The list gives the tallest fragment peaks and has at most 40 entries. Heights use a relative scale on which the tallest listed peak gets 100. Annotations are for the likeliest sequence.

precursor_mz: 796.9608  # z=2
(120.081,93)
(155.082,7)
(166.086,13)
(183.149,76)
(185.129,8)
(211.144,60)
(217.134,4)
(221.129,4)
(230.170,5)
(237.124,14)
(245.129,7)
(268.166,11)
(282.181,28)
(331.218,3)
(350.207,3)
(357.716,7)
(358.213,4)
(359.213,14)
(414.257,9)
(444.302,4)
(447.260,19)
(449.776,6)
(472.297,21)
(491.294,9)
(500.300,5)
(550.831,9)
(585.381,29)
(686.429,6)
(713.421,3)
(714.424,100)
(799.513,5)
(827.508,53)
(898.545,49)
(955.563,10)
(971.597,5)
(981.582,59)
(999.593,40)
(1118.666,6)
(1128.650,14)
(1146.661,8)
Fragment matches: 166.09 y1, 237.12 y2, 350.21 y3, 447.26 y4, 359.21 b1, 472.30 b2, 585.38 b3, 714.42 b4, 827.51 b5, 898.55 b6, 999.59 b7, 1146.66 b8, 981.58 b7-H2O, 1128.65 b8-H2O, 331.22 a1, 444.30 a2, 686.43 a4, 799.51 a5, 971.60 a7, 1118.67 a8, 183.15 PL-CO internal, 185.13 LA internal, 211.14 PL internal, 217.13 FP-CO internal, 245.13 FP internal, 282.18 PLA internal, 358.21 FPL internal, 120.08 F immonium, 230.17 whole tag
Putative IDs:
- (+229.16)-ELLELATFPLAF, 99%
Mods: a TMT 6/10/11-plex tag on the N-terminus
Chemical formula: C75[13C]4H122N13[15N]O20
Theoretical neutral mass: 1591.9064 Da
Error: +0.4 ppm
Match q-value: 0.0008
Precursor neutral mass: 1591.907 Da
Stretches of unproven order: none

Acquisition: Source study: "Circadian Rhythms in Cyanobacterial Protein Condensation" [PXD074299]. Sample source (organism): Synechococcus elongatus PCC 7942 = FACHB-805. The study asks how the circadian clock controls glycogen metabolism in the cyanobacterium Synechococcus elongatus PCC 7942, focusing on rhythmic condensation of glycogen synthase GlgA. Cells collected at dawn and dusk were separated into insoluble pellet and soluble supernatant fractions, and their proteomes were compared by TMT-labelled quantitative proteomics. Pellet and supernatant proteins chloroform-methanol extracted, trypsin digested, TMT labelled and fractionated; nano C18 Reprosil column, 180 min ACN gradient, Orbitrap Fusion Lumos DDA top20 HCD. The sample: strain: PCC 7942; time: dawn; extract: insoluble pellet fraction. Proteolytic enzyme: trypsin. Peptides were fragmented with HCD and the spectra were recorded on Orbitrap Fusion Lumos.